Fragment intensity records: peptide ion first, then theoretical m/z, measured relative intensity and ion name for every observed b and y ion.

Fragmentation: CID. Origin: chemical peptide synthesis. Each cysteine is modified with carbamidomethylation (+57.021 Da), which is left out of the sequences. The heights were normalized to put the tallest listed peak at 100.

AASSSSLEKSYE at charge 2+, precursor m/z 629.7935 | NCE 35
230.114, 4 "b3"; 311.124, 38 "y2"; 317.146, 1 "b4"; 384.692, 7 "y6^2"; 398.156, 16 "y3"
404.178, 11 "b5"; 428.208, 3 "y7^2"; 431.219, 4 "b9^2"; 471.724, 7 "y8^2"; 474.735, 11 "b10^2"
491.210, 11 "b6"; 515.240, 26 "y9^2"; 526.251, 41 "y4"; 556.267, 43 "b11^2"; 558.756, 50 "y10^2"
594.275, 19 "y11^2"; 604.294, 18 "b7"; 655.293, 54 "y5"; 733.336, 23 "b8"; 768.377, 35 "y6"
855.409, 54 "y7"; 861.431, 31 "b9"; 942.441, 26 "y8"; 948.463, 66 "b10"; 1029.474, 18 "y9"
1111.527, 100 "b11"; 1116.505, 16 "y10"

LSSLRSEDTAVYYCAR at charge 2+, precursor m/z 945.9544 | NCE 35
406.187, 2 "y3"; 557.341, 6 "b5"; 569.250, 5 "y4"; 644.373, 1 "b6"; 732.313, 12 "y5"
745.838, 4 "y12^2"; 773.415, 10 "b7"; 802.380, 1 "y13^2"; 831.382, 6 "y6"; 845.896, 3 "y14^2"
888.442, 88 "b8"; 889.412, 18 "y15^2"; 902.419, 7 "y7"; 989.490, 2 "b9"; 1003.467, 100 "y8"
1060.527, 4 "b10"; 1118.494, 16 "y9"; 1159.595, 13 "b11"; 1247.536, 4 "y10"; 1322.659, 8 "b12"
1334.568, 19 "y11"; 1485.722, 5 "b13"; 1716.790, 3 "b15"

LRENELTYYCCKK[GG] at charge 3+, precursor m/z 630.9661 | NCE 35
261.156, 4 "y1"; 270.192, 2 "b2"; 321.664, 2 "b5^2"; 355.160, 15 "y4^2"; 378.206, 5 "b6^2"
389.251, 9 "y2"; 399.235, 2 "b3"; 428.730, 15 "b7^2"; 436.691, 48 "y5^2"; 510.261, 12 "b8^2"
513.278, 8 "b4"; 518.223, 63 "y6^2"; 549.281, 39 "y3"; 568.747, 33 "y7^2"; 591.793, 12 "b9^2"
625.289, 6 "y8^2"; 642.321, 33 "b5"; 671.808, 5 "b10^2"; 689.810, 3 "y9^2"; 709.312, 82 "y4"
746.832, 7 "y10^2"; 751.824, 4 "b11^2"; 755.405, 31 "b6"; 811.353, 3 "y11^2"; 815.871, 8 "b12^2"
856.452, 44 "b7"; 872.375, 100 "y5"; 889.403, 20 "y12^2"; 1019.516, 39 "b8"; 1035.439, 28 "y6"
1136.486, 16 "y7"; 1182.579, 5 "b9"; 1342.610, 1 "b10"

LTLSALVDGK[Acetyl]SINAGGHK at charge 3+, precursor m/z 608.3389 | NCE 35
215.139, 5 "b2"; 341.193, 1 "y3"; 415.255, 2 "b4"; 469.252, 1 "y5"; 477.262, 3 "y9^2"
486.292, 3 "b5"; 505.773, 3 "y10^2"; 563.286, 7 "y11^2"; 564.319, 3 "b11^2"; 583.295, 3 "y6"
599.376, 9 "b6"; 612.820, 1 "y12^2"; 620.861, 1 "b12^2"; 669.362, 22 "y13^2"; 696.379, 1 "y7"
704.881, 15 "y14^2"; 748.397, 38 "y15^2"; 783.411, 2 "y8"; 804.939, 100 "y16^2"; 855.463, 10 "y17^2"

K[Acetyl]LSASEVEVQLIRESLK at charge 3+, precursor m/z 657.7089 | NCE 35
284.197, 6 "b2"; 371.229, 2 "b3"; 721.914, 1 "y12^2"; 765.430, 6 "y13^2"; 800.949, 10 "y14^2"
844.465, 100 "y15^2"; 901.007, 7 "y16^2"

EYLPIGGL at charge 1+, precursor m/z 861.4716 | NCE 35
359.229, 1 "y4"; 456.282, 100 "y5"; 503.250, 2 "b4"; 569.366, 16 "y6"; 616.334, 10 "b5"
673.356, 12 "b6"; 730.377, 11 "b7"

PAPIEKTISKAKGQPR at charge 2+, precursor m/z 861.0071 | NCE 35
272.172, 4 "y2"; 457.252, 20 "y4"; 469.271, 1 "b9^2"; 508.277, 7 "b5"; 543.325, 3 "y10^2"
585.347, 16 "y5"; 607.372, 11 "y11^2"; 636.372, 10 "b6"; 656.384, 30 "y6"; 671.894, 10 "y12^2"
725.425, 4 "b14^2"; 737.419, 4 "b7"; 773.951, 4 "b15^2"; 776.962, 100 "y14^2"; 784.479, 17 "y7"
812.481, 17 "y15^2"; 850.503, 4 "b8"; 871.511, 33 "y8"; 937.535, 7 "b9"; 984.595, 26 "y9"
1065.630, 9 "b10"; 1085.643, 46 "y10"; 1136.667, 9 "b11"; 1213.738, 17 "y11"; 1264.762, 10 "b12"
1321.784, 3 "b13"; 1342.780, 4 "y12"; 1449.842, 7 "b14"; 1546.895, 1 "b15"

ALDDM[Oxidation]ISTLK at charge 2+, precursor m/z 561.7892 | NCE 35
185.128, 16 "b2"; 260.197, 7 "y2"; 300.155, 8 "b3"; 354.702, 2 "y6^2"; 361.245, 15 "y3"
412.215, 2 "y7^2"; 415.182, 9 "b4"; 448.277, 30 "y4"; 469.729, 23 "y8^2"; 526.271, 24 "y9^2"
675.302, 14 "b6"; 708.396, 9 "y6"; 762.334, 7 "b7"; 823.423, 20 "y7"; 863.382, 6 "b8"
938.450, 100 "y8"; 976.466, 10 "b9"

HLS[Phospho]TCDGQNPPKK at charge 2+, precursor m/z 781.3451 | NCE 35
251.150, 50 "b2"; 275.208, 5 "y2"; 372.261, 6 "y3"; 418.149, 4 "b3"; 469.313, 100 "y4"
490.171, 4 "b8^2"; 519.196, 3 "b4"; 522.251, 1 "y9^2"; 547.192, 2 "b9^2"; 572.774, 1 "y10^2"
583.356, 18 "y5"; 595.718, 5 "b10^2"; 656.274, 8 "y11^2"; 679.227, 14 "b5"; 708.292, 10 "b12^2"
711.415, 8 "y6"; 712.816, 12 "y12^2"; 768.436, 100 "y7"; 794.254, 45 "b6"; 851.275, 2 "b7"
883.463, 10 "y8"; 979.334, 17 "b8"; 1043.494, 8 "y9"; 1093.377, 93 "b9"; 1144.542, 28 "y10"
1190.430, 6 "b10"; 1287.482, 1 "b11"; 1311.540, 29 "y11"; 1415.577, 2 "b12"; 1424.624, 3 "y12"

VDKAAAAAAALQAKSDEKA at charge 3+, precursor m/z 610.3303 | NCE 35
215.103, 4 "b2"; 218.150, 3 "y2"; 339.177, 4 "y6^2"; 343.198, 6 "b3"; 347.193, 25 "y3"
374.695, 1 "y7^2"; 385.214, 13 "b9^2"; 414.235, 18 "b4"; 420.732, 4 "b10^2"; 438.725, 4 "y8^2"
462.219, 5 "y4"; 477.274, 4 "b11^2"; 485.272, 6 "b5"; 495.267, 8 "y9^2"; 530.785, 5 "y10^2"
541.304, 6 "b12^2"; 549.251, 12 "y5"; 556.309, 9 "b6"; 566.304, 17 "y11^2"; 601.822, 22 "y12^2"
627.346, 8 "b7"; 637.341, 10 "y13^2"; 640.870, 1 "b14^2"; 672.859, 21 "y14^2"; 677.346, 4 "y6"
698.383, 12 "b8"; 708.378, 74 "y15^2"; 741.899, 90 "b16^2"; 743.897, 100 "y16^2"; 748.384, 12 "y7"
769.420, 12 "b9"; 806.420, 27 "b17^2"; 807.944, 19 "y17^2"; 840.457, 17 "b10"; 865.458, 5 "y18^2"
870.468, 3 "b18^2"; 876.442, 9 "y8"; 953.541, 5 "b11"; 989.526, 3 "y9"; 1060.563, 3 "y10"

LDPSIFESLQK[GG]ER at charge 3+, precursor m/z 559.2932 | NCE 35
229.118, 8 "b2"; 546.299, 1 "y3"; 575.796, 2 "y8^2"; 674.358, 1 "y4"; 675.854, 1 "y10^2"
724.381, 100 "y11^2"; 781.894, 2 "y12^2"

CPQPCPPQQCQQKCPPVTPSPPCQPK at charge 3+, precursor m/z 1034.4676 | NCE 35
386.149, 20 "b3"; 483.202, 5 "b4"; 506.250, 1 "y9^2"; 532.255, 1 "y4"; 629.308, 4 "y5"
643.233, 14 "b5"; 652.837, 39 "y12^2"; 726.360, 19 "y6"; 732.852, 7 "y13^2"; 740.285, 2 "b6"
796.900, 9 "y14^2"; 813.392, 2 "y7"; 819.353, 4 "b13^2"; 860.929, 2 "y15^2"; 899.368, 29 "b14^2"
910.445, 36 "y8"; 924.958, 2 "y16^2"; 947.894, 4 "b15^2"; 965.397, 6 "b8"; 996.421, 8 "b16^2"
1004.974, 5 "y17^2"; 1011.493, 31 "y9"; 1045.955, 4 "b17^2"; 1069.003, 1 "y18^2"; 1093.455, 4 "b9"
1096.479, 13 "b18^2"; 1110.561, 2 "y10"; 1181.559, 8 "y20^2"; 1188.521, 6 "b20^2"; 1207.614, 13 "y11"
1230.085, 64 "y21^2"; 1237.048, 4 "b21^2"; 1253.486, 4 "b10"; 1304.667, 53 "y12"; 1310.100, 6 "y22^2"
1358.627, 100 "y23^2"; 1365.589, 2 "b23^2"; 1381.545, 2 "b11"; 1422.656, 1 "y24^2"; 1464.697, 11 "y13"
1509.603, 4 "b12"; 1637.698, 5 "b13"; 1797.729, 2 "b14"

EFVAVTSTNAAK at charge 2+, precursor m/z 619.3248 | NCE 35
218.150, 1 "y2"; 277.118, 7 "b2"; 289.187, 2 "y3"; 376.187, 7 "b3"; 403.230, 4 "y4"
431.735, 1 "y9^2"; 447.224, 10 "b4"; 481.269, 5 "y10^2"; 504.278, 14 "y5"; 546.292, 22 "b5"
554.803, 5 "y11^2"; 591.310, 32 "y6"; 647.340, 9 "b6"; 692.357, 100 "y7"; 734.372, 7 "b7"
791.426, 34 "y8"; 835.420, 2 "b8"; 862.463, 34 "y9"; 961.531, 12 "y10"; 1020.500, 2 "b10"
1091.537, 3 "b11"